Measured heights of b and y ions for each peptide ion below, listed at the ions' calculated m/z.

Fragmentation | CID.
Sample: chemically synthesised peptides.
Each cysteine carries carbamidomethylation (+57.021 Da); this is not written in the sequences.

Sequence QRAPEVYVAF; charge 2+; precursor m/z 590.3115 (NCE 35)
[166.09, 1] y1
[237.12, 11] y2
[285.17, 1] b2
[336.19, 2] y3
[341.19, 1] b6^2
[356.20, 1] b3
[422.72, 8] b7^2
[472.25, 49] b8^2
[499.26, 17] y4
[507.77, 100] b9^2
[526.28, 1] y9^2
[582.30, 8] b5
[598.32, 1] y5
[681.37, 7] b6
[727.37, 1] y6
[824.42, 1] y7
[844.43, 10] b7
[895.46, 1] y8
[943.50, 21] b8
[1014.54, 4] b9
[1051.56, 1] y9

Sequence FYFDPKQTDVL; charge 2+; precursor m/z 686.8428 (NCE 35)
[231.17, 3] y2
[311.14, 22] b2
[346.20, 1] y3
[352.20, 1] y6^2
[400.73, 1] y7^2
[447.24, 1] y4
[458.21, 13] b3
[458.24, 13] y8^2
[463.72, 1] b7^2
[514.25, 1] b8^2
[531.78, 4] y9^2
[571.76, 35] b9^2
[573.23, 36] b4
[575.30, 1] y5
[613.31, 4] y10^2
[621.30, 100] b10^2
[670.29, 8] b5
[703.40, 1] y6
[798.38, 1] b6
[800.45, 33] y7
[915.48, 12] y8
[926.44, 3] b7
[1027.49, 5] b8
[1062.55, 24] y9
[1142.52, 22] b9
[1225.61, 1] y10
[1241.58, 6] b10

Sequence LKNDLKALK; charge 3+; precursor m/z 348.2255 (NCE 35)
[147.11, 3] y1
[166.12, 1] y3^2
[230.17, 2] y4^2
[236.13, 1] b4^2
[242.19, 4] b2
[260.20, 1] y2
[286.71, 100] y5^2
[292.67, 1] b5^2
[331.23, 9] y3
[344.22, 1] y6^2
[356.23, 1] b3
[356.72, 1] b6^2
[392.24, 1] b7^2
[401.25, 14] y7^2
[448.78, 6] b8^2
[459.33, 3] y4
[465.29, 12] y8^2
[471.26, 37] b4
[572.41, 1] y5
[584.34, 1] b5
[687.44, 1] y6
[712.44, 1] b6
[783.47, 1] b7
[801.48, 1] y7

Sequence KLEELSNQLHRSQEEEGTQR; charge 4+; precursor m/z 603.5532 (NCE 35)
[175.12, 1] y1
[186.12, 1] b3^2
[231.13, 1] y4^2
[242.19, 4] b2
[303.18, 3] y2
[307.18, 1] b5^2
[350.70, 2] b6^2
[360.17, 1] y6^2
[371.23, 4] b3
[398.22, 3] b10^3
[404.23, 4] y3
[407.19, 1] y10^3
[407.72, 4] b7^2
[424.69, 1] y7^2
[450.25, 4] b11^3
[452.88, 19] y11^3
[461.25, 29] y4
[479.26, 4] b12^3
[488.72, 2] y8^2
[490.57, 8] y12^3
[500.27, 6] b4
[521.95, 10] b13^3
[528.29, 6] b9^2
[532.24, 1] y9^2
[533.26, 4] y13^3
[571.28, 15] y14^3
[590.29, 34] y5
[607.97, 10] b15^3
[610.29, 30] y10^2
[613.36, 10] b5
[637.98, 13] y16^3
[670.00, 13] b17^3
[678.82, 100] y11^2
[680.99, 40] y17^3
[700.39, 9] b6
[703.68, 4] b18^3
[718.39, 81] b12^2
[719.33, 21] y6
[724.01, 43] y18^3
[735.36, 45] y12^2
[746.36, 1] b19^3
[782.42, 10] b13^2
[799.39, 19] y13^2
[814.43, 8] b7
[846.94, 11] b14^2
[848.37, 18] y7
[856.41, 12] y14^2
[899.92, 19] y15^2
[911.46, 8] b15^2
[942.49, 14] b8
[956.47, 9] y16^2
[975.98, 1] b16^2
[976.43, 3] y8
[1004.49, 2] b17^2
[1020.99, 10] y17^2
[1055.01, 1] b18^2
[1055.57, 5] b9
[1063.47, 5] y9
[1085.51, 2] y18^2
[1192.63, 1] b10
[1435.77, 1] b12
[1563.82, 1] b13

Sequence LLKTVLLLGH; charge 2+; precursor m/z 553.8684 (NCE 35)
[156.08, 3] y1
[213.10, 22] y2
[227.18, 7] b2
[278.20, 1] b5^2
[326.18, 25] y3
[326.21, 25] y6^2
[355.27, 8] b3
[391.28, 1] b7^2
[439.27, 23] y4
[440.78, 100] y8^2
[456.32, 14] b4
[476.33, 2] b9^2
[497.33, 16] y9^2
[555.39, 1] b5
[651.42, 32] y6
[668.47, 18] b6
[752.47, 76] y7
[781.55, 15] b7
[880.56, 32] y8
[894.64, 16] b8
[951.66, 16] b9
[993.65, 1] y9

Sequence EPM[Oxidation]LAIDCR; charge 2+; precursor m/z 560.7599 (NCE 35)
[175.12, 2] y1
[227.10, 1] b2
[282.13, 1] y4^2
[335.15, 35] y2
[374.14, 1] b3
[374.19, 1] y6^2
[447.71, 14] y7^2
[450.18, 100] y3
[487.22, 1] b4
[496.24, 1] y8^2
[634.30, 24] y5
[671.34, 1] b6
[747.38, 9] y6
[786.37, 2] b7
[894.42, 1] y7
[946.40, 1] b8
[991.47, 1] y8

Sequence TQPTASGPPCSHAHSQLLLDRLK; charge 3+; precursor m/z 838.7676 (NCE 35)
[260.20, 1] y2
[266.17, 1] y4^2
[327.17, 1] b3
[379.25, 1] y6^2
[416.30, 2] y3
[428.21, 1] b4
[499.25, 1] b5
[531.32, 1] y4
[543.34, 1] y9^2
[586.28, 1] b6
[611.27, 1] b12^2
[643.30, 2] b7
[644.41, 1] y5
[647.39, 3] y11^2
[715.32, 1] b14^2
[740.36, 1] b8
[757.49, 11] y6
[759.43, 2] y13^2
[822.86, 3] b16^2
[839.45, 1] y14^2
[870.58, 1] y7
[879.40, 1] b17^2
[935.95, 2] b18^2
[936.50, 17] y16^2
[965.01, 14] y17^2
[992.49, 1] b19^2
[997.44, 1] b10
[998.64, 1] y8
[1008.53, 18] y18^2
[1044.04, 8] y19^2
[1050.00, 2] b20^2
[1084.47, 1] b11
[1085.67, 1] y9
[1094.57, 5] y20^2
[1143.09, 100] y21^2
[1184.59, 1] b22^2
[1221.53, 1] b12
[1222.73, 1] y10
[1292.57, 1] b13
[1293.76, 1] y11
[1429.63, 1] b14
[1430.82, 1] y12
[1517.85, 1] y13
[1644.72, 1] b16
[1870.89, 1] b18
[1871.99, 1] y16

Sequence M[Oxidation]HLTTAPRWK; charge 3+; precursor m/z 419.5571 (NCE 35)
[143.05, 1] b2^2
[147.11, 3] y1
[167.10, 1] y2^2
[199.60, 1] b3^2
[245.15, 1] y3^2
[250.12, 1] b4^2
[285.10, 41] b2
[300.64, 3] b5^2
[329.20, 13] y5^2
[333.19, 3] y2
[336.16, 3] b6^2
[379.72, 11] y6^2
[462.74, 5] b8^2
[486.78, 79] y8^2
[489.29, 4] y3
[499.23, 8] b4
[555.31, 22] y9^2
[555.78, 50] b9^2
[586.35, 100] y4
[600.28, 16] b5
[657.38, 13] y5
[671.32, 8] b6
[758.43, 9] y6
[768.37, 1] b7
[859.48, 3] y7
[924.47, 1] b8
[972.56, 1] y8

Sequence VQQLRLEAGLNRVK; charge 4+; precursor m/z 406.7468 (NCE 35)
[147.11, 1] y1
[172.78, 1] y4^3
[228.13, 6] b2
[229.48, 1] y6^3
[246.18, 1] y2
[253.16, 1] y7^3
[258.67, 1] y4^2
[296.18, 1] y8^3
[313.19, 1] b5^2
[315.21, 1] y5^2
[333.87, 1] y9^3
[343.72, 1] y6^2
[356.19, 1] b3
[369.73, 1] b6^2
[379.24, 7] y7^2
[385.90, 5] y10^3
[423.60, 8] y11^3
[434.26, 1] b7^2
[443.76, 1] y8^2
[466.28, 100] y12^3
[469.28, 1] b4
[469.77, 1] b8^2
[493.29, 1] b13^3
[498.29, 1] b9^2
[500.30, 3] y9^2
[508.97, 51] y13^3
[516.33, 3] y4
[554.83, 1] b10^2
[578.35, 1] y10^2
[611.85, 1] b11^2
[629.41, 1] y5
[634.89, 1] y11^2
[686.43, 1] y6
[689.90, 1] b12^2
[698.92, 1] y12^2
[738.46, 1] b6
[739.43, 1] b13^2
[757.47, 1] y7
[762.95, 1] y13^2
[867.50, 1] b7
[886.51, 1] y8
[995.56, 1] b9

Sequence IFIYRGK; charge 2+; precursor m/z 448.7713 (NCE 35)
[147.11, 1] y1
[204.13, 1] y2
[261.16, 31] b2
[262.15, 2] y4^2
[318.70, 7] y5^2
[360.24, 2] y3
[374.24, 4] b3
[375.72, 1] b6^2
[392.23, 23] y6^2
[523.30, 28] y4
[537.31, 1] b4
[636.38, 100] y5
[693.41, 2] b5
[750.43, 1] b6
[783.45, 13] y6

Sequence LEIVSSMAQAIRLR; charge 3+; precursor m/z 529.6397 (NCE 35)
[175.12, 1] y1
[222.66, 1] y3^2
[243.13, 25] b2
[288.20, 1] y2
[356.22, 7] b3
[378.75, 1] y6^2
[414.26, 2] y7^2
[444.30, 2] y3
[455.29, 7] b4
[479.78, 3] y8^2
[523.30, 6] y9^2
[542.32, 1] b5
[566.82, 31] y10^2
[616.35, 31] y11^2
[628.43, 1] y5
[629.35, 9] b6
[672.89, 100] y12^2
[706.90, 1] b13^2
[737.41, 13] y13^2
[756.48, 1] y6
[760.39, 1] b7
[827.52, 1] y7
[831.43, 1] b8
[1143.61, 1] b11